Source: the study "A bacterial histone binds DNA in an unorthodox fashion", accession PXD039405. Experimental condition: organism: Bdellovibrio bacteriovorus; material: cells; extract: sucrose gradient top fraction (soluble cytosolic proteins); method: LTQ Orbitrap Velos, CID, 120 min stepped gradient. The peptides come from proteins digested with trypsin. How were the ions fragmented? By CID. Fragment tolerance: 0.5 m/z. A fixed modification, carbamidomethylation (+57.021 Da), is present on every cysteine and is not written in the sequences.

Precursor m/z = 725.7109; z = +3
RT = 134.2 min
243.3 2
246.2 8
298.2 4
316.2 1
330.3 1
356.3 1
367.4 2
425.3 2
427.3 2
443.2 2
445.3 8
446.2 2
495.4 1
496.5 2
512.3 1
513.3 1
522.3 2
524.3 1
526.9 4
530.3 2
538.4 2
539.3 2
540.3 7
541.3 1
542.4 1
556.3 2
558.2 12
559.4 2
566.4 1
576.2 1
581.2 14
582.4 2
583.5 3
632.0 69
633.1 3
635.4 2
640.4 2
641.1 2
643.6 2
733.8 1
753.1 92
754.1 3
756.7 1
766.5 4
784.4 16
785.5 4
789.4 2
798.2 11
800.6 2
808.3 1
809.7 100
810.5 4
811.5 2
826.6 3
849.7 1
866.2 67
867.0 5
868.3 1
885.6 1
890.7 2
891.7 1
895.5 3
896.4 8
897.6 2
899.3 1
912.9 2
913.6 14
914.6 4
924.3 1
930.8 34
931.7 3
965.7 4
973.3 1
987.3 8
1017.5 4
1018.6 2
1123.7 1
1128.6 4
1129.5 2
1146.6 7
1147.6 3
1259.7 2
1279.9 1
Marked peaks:
246.2: y2 +AR
581.2: y5 +GYD
896.4: y7 +WE
526.9: y8++ +R
583.5: y9++ +L
632.0: y10++ +P
753.1: y12++ +LE
809.7: y13++ +L
866.2: y14++ +I
930.8: y15++ +E
987.3: y16++ +L
445.3: b4
558.2: b5 +I
784.4: b7 +LL
913.6: b8 +E
640.4: b11++ +PLR
798.2: b13++ +WE
826.6: b14++ +G
965.7: b16++ +YD
298.2: b3-H2O
427.3: b4-H2O
766.5: b7-H2O
895.5: b8-H2O
446.2: b4 M+1
559.4: b5 M+1
582.4: y5 M+1
785.5: b7 M+1
897.6: y7 M+1
914.6: b8 M+1
Candidates:
1. DSLEILLEPLRWEGYDAR: very high, 99%
Precursor mass error: +4.6 ppm
Bonds covered: 13 of 17
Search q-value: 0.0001
Residues whose order the peaks leave open: D1-S2, W12-E13, Y15-D16, A17-R18